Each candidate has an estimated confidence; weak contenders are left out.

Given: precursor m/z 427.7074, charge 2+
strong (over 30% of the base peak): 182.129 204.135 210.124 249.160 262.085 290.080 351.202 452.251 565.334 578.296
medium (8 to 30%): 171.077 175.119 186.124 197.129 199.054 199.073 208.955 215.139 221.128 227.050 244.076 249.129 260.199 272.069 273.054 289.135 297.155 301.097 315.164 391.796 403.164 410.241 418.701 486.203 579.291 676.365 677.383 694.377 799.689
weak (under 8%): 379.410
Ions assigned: [(204.135, "y2 +GK"), (351.202, "y3 +F"), (452.251, "y4 +T"), (565.334, "y5 +I"), (694.377, "y6 +E"), (290.080, "b2 +C(+57.02)E"), (403.164, "b3 +I"), (186.124, "y2-H2O"), (676.365, "y6-H2O"), (272.069, "b2-H2O"), (486.203, "b4-H2O"), (262.085, "a2"), (418.701, "precursor-H2O^2+"), (197.129, "internal IT-H2O"), (215.139, "internal IT")]
Possible peptides:
1. C(+57.02)EITFGK | 99%
Monoisotopic mass: 853.4004 Da | Intensity explained: 45% | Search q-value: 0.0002 | From protein: Disintegrin and metalloproteinase domain-containing protein 32 isoform X1 (ADAM32, A0A8U0RKX5) | Order taken from the database: G6-K7

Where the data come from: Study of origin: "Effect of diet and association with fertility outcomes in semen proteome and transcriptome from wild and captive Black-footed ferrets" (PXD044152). Taxonomy: Mustela nigripes. Conditions of this sample: material: semen (pooled by diet group); method: C18 nanoLC 60 min, Orbitrap Exploris 480, data-dependent acquisition. The peptides result from digestion with trypsin.